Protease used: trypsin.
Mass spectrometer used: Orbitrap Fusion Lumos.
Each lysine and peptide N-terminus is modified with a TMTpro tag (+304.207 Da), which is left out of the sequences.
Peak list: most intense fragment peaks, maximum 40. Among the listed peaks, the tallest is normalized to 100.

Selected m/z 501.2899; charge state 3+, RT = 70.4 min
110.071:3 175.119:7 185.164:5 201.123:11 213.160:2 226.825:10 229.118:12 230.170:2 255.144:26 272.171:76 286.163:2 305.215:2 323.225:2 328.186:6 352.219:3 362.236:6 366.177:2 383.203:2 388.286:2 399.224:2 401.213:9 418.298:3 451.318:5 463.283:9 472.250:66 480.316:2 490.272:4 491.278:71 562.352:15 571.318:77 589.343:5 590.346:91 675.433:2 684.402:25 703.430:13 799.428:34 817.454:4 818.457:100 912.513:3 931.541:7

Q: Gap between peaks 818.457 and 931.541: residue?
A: For a gap of 113.084, the match is leucine or isoleucine (L/I), with residue mass 113.084.

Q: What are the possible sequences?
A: GEVLDIVAEPR
Conf.: 0.99
Alternatives: none in contention

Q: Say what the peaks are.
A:
y1	175.119
internal-VL-CO	185.164
internal-EV-CO	201.123
internal-VL	213.160
internal-EV	229.118
y2-NH3	255.144
y2	272.171
y5++	286.163
whole tag	305.215
internal-VLD	328.186
b1	362.236
y3-H2O	383.203
internal-DIVA	399.224
y3	401.213
a2	463.283
y4	472.250
b2	491.278
a3	562.352
y5	571.318
b3	590.346
a4	675.433
y6	684.402
b4	703.430
y7	799.428
b5	818.457
y8	912.513
b6	931.541

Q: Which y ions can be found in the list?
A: y1, y2, y3, y4, y5, y6, y7 and y8.

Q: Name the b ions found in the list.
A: b1, b2, b3, b4, b5 and b6.

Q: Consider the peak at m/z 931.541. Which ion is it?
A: The identity of the m/z 931.541 peak is b6: the first 6 residues (GEVLDI), charge 1+.

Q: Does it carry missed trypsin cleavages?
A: Missed cleavages: none.